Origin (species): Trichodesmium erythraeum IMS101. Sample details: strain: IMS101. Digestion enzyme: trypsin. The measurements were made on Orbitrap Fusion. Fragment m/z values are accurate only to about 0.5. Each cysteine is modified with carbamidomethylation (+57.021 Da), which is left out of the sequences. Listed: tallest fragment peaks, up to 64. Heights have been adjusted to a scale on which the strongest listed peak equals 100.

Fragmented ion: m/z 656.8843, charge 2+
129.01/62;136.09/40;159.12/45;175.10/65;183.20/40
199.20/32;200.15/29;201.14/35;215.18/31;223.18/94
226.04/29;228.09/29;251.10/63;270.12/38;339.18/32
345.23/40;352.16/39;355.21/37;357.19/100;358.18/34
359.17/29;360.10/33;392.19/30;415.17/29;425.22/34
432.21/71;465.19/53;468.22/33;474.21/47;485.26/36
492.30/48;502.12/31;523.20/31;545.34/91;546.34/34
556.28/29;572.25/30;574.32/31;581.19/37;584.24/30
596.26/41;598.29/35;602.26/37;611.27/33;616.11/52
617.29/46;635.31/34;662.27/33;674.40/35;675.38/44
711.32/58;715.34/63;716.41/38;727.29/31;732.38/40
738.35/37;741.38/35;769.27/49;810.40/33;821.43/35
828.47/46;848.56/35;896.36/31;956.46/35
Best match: SYLTHLIQPLK [confident]
PTMs: none; Molecular formula: C62H101N15O16; Theoretical neutral mass: 1311.7551 Da; Precursor mass error: -0.8 ppm; Explained intensity: 28%; Backbone bonds with an ion: 6 of 10; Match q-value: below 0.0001; Source protein: Cupin 4 (Tery_3032, Q10ZZ1); Position in protein: 2-12; Measured neutral mass: 1311.754 Da; Order not shown by the fragments: S1-Y2, L3-T4, P9-K11
Ion assignments:
357.19	y3
485.26	y4
598.29	y5
711.32	y6
848.56	y7
251.10	b2
465.19	b4
602.26	b5
715.34	b6
828.47	b7
415.17	b7²⁺
956.46	b8
339.18	y3-H2O
136.09	imm. Y
358.18	y3 13C
716.41	b6 13C